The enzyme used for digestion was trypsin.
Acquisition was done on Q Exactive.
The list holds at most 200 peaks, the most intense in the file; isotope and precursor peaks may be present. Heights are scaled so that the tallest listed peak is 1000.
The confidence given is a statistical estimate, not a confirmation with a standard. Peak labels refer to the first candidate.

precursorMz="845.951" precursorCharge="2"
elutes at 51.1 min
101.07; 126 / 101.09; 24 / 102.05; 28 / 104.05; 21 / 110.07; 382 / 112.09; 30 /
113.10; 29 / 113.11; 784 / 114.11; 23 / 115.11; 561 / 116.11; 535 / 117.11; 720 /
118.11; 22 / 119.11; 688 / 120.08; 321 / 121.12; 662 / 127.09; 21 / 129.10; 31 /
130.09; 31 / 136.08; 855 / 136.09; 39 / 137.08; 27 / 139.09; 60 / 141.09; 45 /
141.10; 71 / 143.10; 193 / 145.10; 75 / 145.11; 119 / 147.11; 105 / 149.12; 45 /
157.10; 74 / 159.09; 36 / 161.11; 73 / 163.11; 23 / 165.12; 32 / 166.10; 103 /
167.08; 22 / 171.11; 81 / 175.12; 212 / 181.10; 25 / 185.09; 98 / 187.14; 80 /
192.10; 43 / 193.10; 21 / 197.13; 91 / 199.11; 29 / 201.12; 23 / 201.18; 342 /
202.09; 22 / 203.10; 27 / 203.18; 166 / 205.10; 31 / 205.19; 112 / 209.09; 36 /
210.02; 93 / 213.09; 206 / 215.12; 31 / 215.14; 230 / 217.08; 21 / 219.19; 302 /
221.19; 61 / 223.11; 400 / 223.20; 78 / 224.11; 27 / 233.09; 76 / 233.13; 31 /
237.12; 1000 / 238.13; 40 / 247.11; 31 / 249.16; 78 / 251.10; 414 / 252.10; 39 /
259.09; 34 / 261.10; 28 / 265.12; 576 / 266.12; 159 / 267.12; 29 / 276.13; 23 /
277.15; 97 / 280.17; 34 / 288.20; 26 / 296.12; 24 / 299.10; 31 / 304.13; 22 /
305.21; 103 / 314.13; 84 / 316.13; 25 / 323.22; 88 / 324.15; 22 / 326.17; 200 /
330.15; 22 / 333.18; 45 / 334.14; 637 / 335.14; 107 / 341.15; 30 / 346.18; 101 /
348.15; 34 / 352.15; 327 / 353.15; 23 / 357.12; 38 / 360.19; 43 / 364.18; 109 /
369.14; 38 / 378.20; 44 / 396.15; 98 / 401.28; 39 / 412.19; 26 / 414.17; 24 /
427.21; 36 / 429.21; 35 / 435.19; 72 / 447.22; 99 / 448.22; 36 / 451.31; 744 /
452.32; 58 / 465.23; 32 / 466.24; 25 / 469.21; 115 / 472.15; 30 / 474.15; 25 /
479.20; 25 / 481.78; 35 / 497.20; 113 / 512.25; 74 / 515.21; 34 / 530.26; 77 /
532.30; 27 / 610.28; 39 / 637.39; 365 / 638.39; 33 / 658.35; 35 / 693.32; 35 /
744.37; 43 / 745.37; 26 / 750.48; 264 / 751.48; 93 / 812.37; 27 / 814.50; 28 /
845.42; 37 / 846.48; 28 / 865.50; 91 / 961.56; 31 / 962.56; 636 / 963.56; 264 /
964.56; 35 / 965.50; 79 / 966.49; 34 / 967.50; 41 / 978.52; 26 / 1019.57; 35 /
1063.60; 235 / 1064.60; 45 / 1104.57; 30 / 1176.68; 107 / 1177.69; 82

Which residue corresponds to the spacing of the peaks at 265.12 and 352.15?
The interval measures 87.03 and matches serine (S), residue mass 87.03.

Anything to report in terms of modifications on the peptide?
Modified: yes (an iTRAQ 8-plex tag on K11).

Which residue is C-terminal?
Lysine [K].

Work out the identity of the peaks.
- y1 +K(+304.21), 451.31
- y2 +W, 637.39
- y3 +L, 750.48
- y4 +D, 865.50
- y5 +P, 962.56
- y5++, 481.78
- y6 +T, 1063.60
- y6++, 532.30
- y7 +L, 1176.68
- b2 +TY, 265.12
- b3 +S, 352.15
- b4 +Y, 515.21
- b2-H2O, 247.11
- b3-H2O, 334.14
- b4-H2O, 497.20
- b5-H2O, 610.28
- a2, 237.12
- a3, 324.15
- internal TP-CO, 171.11
- internal TP-H2O, 181.10
- internal PD-CO, 185.09
- internal LT-CO, 187.14
- internal LT-H2O, 197.13
- internal TP, 199.11
- internal PD, 213.09
- internal LT, 215.14
- internal YS-CO, 223.11
- internal YS-H2O, 233.09
- internal YL-CO, 249.16
- internal YS, 251.10
- internal YL, 277.15
- internal TPD-H2O, 296.12
- internal TPD, 314.13
- internal PDL, 326.17
- internal SYL-H2O, 346.18
- internal YLT-H2O, 360.19
- internal SYL, 364.18
- internal YLT, 378.20
- internal LTPD, 427.21
- internal SYLT, 465.23
- internal PDLW, 512.25
- imm Y, 136.08
- imm W, 159.09
- cleaved tag, 305.21
- reporter ion, 113.11
- reporter ion, 114.11
- reporter ion, 115.11
- reporter ion, 116.11
- reporter ion, 117.11
- reporter ion, 118.11
- reporter ion, 119.11
- reporter ion, 121.12
- imm Y isotope, 137.08
- internal YS-CO isotope, 224.11
- a2 isotope, 238.13
- internal YS isotope, 252.10
- b3-H2O isotope, 335.14
- b3 isotope, 353.15
- y1 isotope, 452.32
- y2 isotope, 638.39
- y3 isotope, 751.48
- y5 isotope, 963.56
- y5 2nd isotope, 964.56
- y6 isotope, 1064.60
- y7 isotope, 1177.69

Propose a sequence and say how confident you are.
TYSYLTPDLWK(+304.21), 0.99

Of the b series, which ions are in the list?
b2, b3 and b4.

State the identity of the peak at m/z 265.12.
What appears at m/z 265.12 is b2, namely the first 2 residues (TY), charge 1+.